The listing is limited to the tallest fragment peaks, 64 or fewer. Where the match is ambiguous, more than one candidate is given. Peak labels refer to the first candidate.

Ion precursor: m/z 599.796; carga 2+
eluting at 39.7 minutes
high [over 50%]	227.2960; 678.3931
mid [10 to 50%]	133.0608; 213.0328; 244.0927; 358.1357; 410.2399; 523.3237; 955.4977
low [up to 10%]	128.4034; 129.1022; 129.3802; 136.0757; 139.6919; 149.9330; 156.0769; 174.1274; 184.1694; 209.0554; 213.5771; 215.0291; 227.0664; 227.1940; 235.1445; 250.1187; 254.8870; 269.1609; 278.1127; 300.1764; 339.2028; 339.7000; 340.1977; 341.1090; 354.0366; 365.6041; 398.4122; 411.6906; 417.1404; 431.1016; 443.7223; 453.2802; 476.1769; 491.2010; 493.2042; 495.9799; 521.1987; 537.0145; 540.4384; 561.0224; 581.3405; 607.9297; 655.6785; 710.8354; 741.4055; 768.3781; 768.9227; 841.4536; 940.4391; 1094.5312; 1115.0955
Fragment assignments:
136.0757 → imm. Y
156.0769 → y1
227.0664 → b2-NH3
244.0927 → b2
269.1609 → y2
339.2028 → int. PGAI
339.7000 → y7²⁺
340.1977 → y3
341.1090 → b3-NH3
358.1357 → b3
410.2399 → int. PGAIA
453.2802 → y4
493.2042 → a4
521.1987 → b4
523.3237 → int. PGAIAI
581.3405 → y6
678.3931 → y7
841.4536 → y8
955.4977 → y9
Rank 1: DQNYPGAIAIH (confidence 0.99)
Elemental formula: C53H79N15O17; Calculated monoisotopic mass: 1197.5778 Da; Backbone bonds with an ion: 8 of 10; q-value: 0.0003; Source protein: Protease 1 (P15636); Location: 343-353; Species: Achromobacter lyticus; Cleavage: one end was not made by the enzyme; Order not shown by the fragments: D1-Q2, G6-A7

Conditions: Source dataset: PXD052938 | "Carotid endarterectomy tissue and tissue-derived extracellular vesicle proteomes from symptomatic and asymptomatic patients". Taxon: Homo sapiens. The proteins had been digested by trypsin. MS instrument: Orbitrap Exploris 480 | fragmentation: HCD.